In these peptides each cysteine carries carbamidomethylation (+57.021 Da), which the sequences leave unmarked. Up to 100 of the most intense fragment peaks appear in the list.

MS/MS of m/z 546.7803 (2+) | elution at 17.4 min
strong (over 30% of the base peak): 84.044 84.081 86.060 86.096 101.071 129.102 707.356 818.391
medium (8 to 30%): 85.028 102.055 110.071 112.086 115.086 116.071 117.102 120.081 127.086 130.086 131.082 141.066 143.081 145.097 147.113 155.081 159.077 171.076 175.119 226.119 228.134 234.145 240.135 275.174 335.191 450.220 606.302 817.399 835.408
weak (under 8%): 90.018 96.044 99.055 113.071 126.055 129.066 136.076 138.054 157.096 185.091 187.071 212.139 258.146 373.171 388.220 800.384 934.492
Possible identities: {"GTVQTGVDTSK": "99%"}
Modifications: none
Monoisotopic mass: 1091.5459 Da
Error: +0.2 ppm
Bond coverage: 8 of 10
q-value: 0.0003
Neutral mass: 1091.546 Da
Matched peaks:
84.044	Q-NH3 immonium
84.081	K-NH3 immonium
101.071	Q immonium
129.102	y1-H2O
130.086	y1-NH3
131.082	a2
141.066	b2-H2O
147.113	y1
159.077	b2
234.145	y2
240.135	b3-H2O
258.146	b3
335.191	y3
373.171	internal TGVD
450.220	y4
606.302	y6
707.356	y7
817.399	y8-H2O
818.391	y8-NH3
835.408	y8
934.492	y9

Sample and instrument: Taxonomy: Homo sapiens. Sample details: material: left anterior descending coronary artery, distal segment. Digestion enzyme: trypsin. Instrument: Q Exactive HF; fragmentation: HCD.